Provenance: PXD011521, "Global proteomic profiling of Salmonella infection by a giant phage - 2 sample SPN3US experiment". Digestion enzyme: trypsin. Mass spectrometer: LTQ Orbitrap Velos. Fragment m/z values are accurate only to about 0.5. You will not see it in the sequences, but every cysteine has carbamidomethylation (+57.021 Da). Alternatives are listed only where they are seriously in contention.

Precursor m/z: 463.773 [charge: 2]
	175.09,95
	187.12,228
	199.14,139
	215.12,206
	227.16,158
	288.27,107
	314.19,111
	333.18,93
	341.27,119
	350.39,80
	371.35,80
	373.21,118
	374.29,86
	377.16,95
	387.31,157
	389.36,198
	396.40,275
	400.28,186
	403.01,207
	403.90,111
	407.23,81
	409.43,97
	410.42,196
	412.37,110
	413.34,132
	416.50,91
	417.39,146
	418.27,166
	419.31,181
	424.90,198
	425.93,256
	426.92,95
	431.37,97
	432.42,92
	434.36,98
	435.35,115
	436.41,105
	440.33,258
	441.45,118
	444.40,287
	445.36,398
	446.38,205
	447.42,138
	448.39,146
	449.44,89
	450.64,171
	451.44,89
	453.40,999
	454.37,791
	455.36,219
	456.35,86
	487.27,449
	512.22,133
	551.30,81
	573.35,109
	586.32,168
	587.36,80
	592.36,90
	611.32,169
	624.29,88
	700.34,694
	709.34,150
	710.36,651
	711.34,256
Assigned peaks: 175.09 y1 | 400.28 y3 | 487.27 y4 | 586.32 y5 | 700.34 y6 | 227.16 b2 | 341.27 b3 | 440.33 b4 | 624.29 b6 | 199.14 a2 | 587.36 y5 isotope
Peptide call: ILNVSPQR [very strong, 99%]
PTMs: none
Monoisotopic mass: 925.5345 Da
Intensity explained: 20%
Cleavages seen: 6 of 7
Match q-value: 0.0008